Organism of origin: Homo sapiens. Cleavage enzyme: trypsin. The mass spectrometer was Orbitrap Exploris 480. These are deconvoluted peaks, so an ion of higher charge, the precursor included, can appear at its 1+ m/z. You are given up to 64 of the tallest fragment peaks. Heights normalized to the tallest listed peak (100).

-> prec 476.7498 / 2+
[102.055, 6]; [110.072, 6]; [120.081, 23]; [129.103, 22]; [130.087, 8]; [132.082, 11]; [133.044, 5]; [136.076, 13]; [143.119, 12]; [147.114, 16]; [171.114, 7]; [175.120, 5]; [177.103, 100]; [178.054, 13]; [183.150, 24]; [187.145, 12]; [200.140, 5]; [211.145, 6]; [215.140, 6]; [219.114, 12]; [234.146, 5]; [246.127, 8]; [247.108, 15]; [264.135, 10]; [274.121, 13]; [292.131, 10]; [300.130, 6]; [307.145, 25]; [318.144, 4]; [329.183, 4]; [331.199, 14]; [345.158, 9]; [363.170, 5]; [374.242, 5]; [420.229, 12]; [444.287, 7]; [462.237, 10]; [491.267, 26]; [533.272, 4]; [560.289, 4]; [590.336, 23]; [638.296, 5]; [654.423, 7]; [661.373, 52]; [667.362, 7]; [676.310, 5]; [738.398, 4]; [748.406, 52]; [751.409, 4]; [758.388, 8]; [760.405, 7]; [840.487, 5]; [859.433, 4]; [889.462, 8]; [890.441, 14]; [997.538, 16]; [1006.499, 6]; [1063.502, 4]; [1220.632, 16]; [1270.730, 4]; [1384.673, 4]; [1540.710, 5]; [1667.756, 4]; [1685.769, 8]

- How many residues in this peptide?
  A total of 8 residues.

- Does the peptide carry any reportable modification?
  Yes, modified as follows: carbamidomethylation on the N-terminus and carbamidomethylation on C7.

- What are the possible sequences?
  (+57.02)-FSAVALC(+57.02)K
Probability: 0.85

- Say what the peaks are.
  immonium F at 120.081; y1-H2O at 129.103; y1-NH3 at 130.087; immonium C(cam) at 133.044; internal AV-CO at 143.119; y1 at 147.114; internal AV at 171.114; a1 at 177.103; a2 at 264.135; b2-H2O at 274.121; b2 at 292.131; y2 at 307.145; internal SAVA at 329.183; b3-H2O at 345.158; b3 at 363.170; y3 at 420.229; b4 at 462.237; y4 at 491.267; b5 at 533.272; y5 at 590.336; y6 at 661.373; y7 at 748.406

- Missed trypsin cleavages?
  No, none.